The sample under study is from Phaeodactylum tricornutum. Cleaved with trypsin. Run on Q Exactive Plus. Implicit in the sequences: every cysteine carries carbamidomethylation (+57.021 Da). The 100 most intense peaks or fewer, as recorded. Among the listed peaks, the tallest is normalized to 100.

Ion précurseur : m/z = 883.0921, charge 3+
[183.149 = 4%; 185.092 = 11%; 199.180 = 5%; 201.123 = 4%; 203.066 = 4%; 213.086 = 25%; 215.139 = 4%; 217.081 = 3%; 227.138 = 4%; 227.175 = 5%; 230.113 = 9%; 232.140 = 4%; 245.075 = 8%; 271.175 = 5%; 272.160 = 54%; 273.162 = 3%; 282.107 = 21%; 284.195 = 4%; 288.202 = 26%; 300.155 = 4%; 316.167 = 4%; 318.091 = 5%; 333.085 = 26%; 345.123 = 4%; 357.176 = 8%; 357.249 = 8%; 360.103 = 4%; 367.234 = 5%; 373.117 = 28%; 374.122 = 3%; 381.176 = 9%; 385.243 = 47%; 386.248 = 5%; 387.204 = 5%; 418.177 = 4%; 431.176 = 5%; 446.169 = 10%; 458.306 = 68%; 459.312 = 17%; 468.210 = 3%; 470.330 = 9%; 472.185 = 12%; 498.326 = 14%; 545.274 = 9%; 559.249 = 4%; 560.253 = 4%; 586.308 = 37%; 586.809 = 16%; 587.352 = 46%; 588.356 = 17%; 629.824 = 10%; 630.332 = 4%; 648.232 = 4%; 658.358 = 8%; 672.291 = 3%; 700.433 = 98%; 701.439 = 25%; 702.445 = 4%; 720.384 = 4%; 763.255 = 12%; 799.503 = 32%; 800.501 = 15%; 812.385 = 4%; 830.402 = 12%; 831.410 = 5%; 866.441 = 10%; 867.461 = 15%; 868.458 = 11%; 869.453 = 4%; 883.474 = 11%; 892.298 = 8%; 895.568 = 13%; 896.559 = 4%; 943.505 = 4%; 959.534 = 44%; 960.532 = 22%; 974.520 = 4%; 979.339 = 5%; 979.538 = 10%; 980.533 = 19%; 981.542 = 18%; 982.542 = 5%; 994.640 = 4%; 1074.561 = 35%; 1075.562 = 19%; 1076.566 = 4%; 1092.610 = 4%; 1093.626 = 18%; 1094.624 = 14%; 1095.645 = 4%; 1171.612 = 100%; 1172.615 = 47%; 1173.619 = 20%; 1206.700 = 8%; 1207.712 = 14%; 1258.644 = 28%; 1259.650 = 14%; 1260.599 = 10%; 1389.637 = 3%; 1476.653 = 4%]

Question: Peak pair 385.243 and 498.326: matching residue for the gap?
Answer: Gap: 113.083 | Match: leucine or isoleucine (L/I) | Residue mass: 113.084

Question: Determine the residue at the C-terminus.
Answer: Arginine [R].

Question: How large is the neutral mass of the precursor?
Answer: 2646.254 Da, found by subtracting 1.00728 from the m/z and multiplying the difference by 3.

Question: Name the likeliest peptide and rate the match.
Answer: TGILICGDLSDDESPDCVLEGILR
P(correct): 0.99

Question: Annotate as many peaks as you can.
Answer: 288.202 = y2 +LR, 458.306 = y4 +GI, 587.352 = y5 +E, 700.433 = y6 +L, 799.503 = y7 +V, 959.534 = y8 +C, 1074.561 = y9 +D, 1171.612 = y10 +P, 586.308 = y10^2, 1258.644 = y11 +S, 629.824 = y11^2, 272.160 = b3 +TGI, 385.243 = b4 +L, 498.326 = b5 +I, 658.358 = b6 +C, 830.402 = b8 +GD, 1476.653 = b14, 271.175 = y2-NH3, 367.234 = b4-H2O, 812.385 = b8-H2O, 357.249 = a4, 470.330 = a5, 185.092 = int(SP), 199.180 = int(IL-CO), 201.123 = int(LS), 203.066 = int(SD), 213.086 = int(PD), 217.081 = int(ES), 227.175 = int(IL), 245.075 = int(DE), 284.195 = int(GIL), 300.155 = int(LEG), 318.091 = int(SDD), 333.085 = int(CGD), 360.103 = int(DDE), 373.117 = int(PDC), 387.204 = int(LIC), 431.176 = int(DLSD), 446.169 = int(ICGD), 472.185 = int(PDCV), 273.162 = b3 13C, 374.122 = int(PDC) 13C, 386.248 = b4 13C, 459.312 = y4 13C, 586.809 = y10^2 13C, 588.356 = y5 13C, 630.332 = y11^2 13C, 701.439 = y6 13C, 702.445 = y6 13C2, 800.501 = y7 13C, 831.410 = b8 13C, 960.532 = y8 13C, 1075.562 = y9 13C, 1076.566 = y9 13C2, 1172.615 = y10 13C, 1173.619 = y10 13C2, 1259.650 = y11 13C

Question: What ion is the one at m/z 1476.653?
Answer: Peak m/z 1476.653 -> b14: the first 14 residues (TGILICGDLSDDES), charge 1+.

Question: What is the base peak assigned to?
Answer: The peak at m/z 1171.612 is assigned to y10, which represents the last 10 residues (PDCVLEGILR), charge 1+.

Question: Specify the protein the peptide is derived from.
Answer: DUF305 domain-containing protein (PTTT1_LOCUS18377, A0A8J9T428), residues 122 to 145.